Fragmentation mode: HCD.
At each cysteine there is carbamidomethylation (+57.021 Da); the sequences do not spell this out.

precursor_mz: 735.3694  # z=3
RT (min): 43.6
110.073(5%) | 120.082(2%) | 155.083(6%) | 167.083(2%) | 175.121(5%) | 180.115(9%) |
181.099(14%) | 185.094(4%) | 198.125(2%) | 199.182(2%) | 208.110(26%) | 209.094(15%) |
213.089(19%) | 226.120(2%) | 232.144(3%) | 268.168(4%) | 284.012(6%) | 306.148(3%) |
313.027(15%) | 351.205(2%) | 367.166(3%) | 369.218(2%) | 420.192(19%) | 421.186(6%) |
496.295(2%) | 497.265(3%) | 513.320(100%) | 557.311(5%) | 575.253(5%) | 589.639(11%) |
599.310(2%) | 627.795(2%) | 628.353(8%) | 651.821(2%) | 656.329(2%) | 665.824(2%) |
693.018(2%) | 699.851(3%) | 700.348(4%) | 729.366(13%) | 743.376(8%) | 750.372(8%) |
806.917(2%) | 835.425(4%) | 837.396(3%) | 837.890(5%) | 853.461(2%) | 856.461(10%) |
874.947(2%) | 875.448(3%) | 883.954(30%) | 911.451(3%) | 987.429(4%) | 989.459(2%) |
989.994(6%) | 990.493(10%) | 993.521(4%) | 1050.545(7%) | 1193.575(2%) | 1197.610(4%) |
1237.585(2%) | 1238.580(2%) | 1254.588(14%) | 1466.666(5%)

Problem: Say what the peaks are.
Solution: y1 175.121, y5 513.320, y6 628.353, y7 743.376, y8 856.461, y9 993.521, y9^2 497.265, y10 1050.545, y11 1197.610, y11^2 599.310, y12^2 656.329, y13^2 699.851, y14^2 750.372, y15^2 806.917, y16^2 835.425, y17^2 883.954, y19^2 989.994, b2 226.120, y5-17 496.295, y17-18^2 874.947, y17-17^2 875.448, b2-18 208.110, b2-17 209.094, b3-17 306.148, b4-18 420.192, b6-17 575.253, b12-18 1193.575, b13-18^2 665.824, b16-18^2 837.396, b16-17^2 837.890, a2 198.125, parent-18^3 729.366, internal PG 155.083, internal PD-28 185.094, internal PD 213.089, internal PGL 268.168, internal PDPG 367.166, internal PGLT 369.218, imm. H 110.073, imm. F 120.082, y13^2 iso1 700.348, y19^2 iso1 990.493

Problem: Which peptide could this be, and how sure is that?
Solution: QPPDPGLTSNFGHLDDPGLAR - 0.99

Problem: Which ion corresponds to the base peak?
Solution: The m/z 513.320 peak is y5, meaning the last 5 residues (PGLAR), charge 1+.

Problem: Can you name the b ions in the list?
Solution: b2.

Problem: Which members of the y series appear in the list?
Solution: y1, y5, y6, y7, y8, y9, y10, y11, y12, y13, y14, y15, y16, y17 and y19.

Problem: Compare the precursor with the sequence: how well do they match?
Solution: m/z (calc) = 735.3625; error = +9.3 ppm.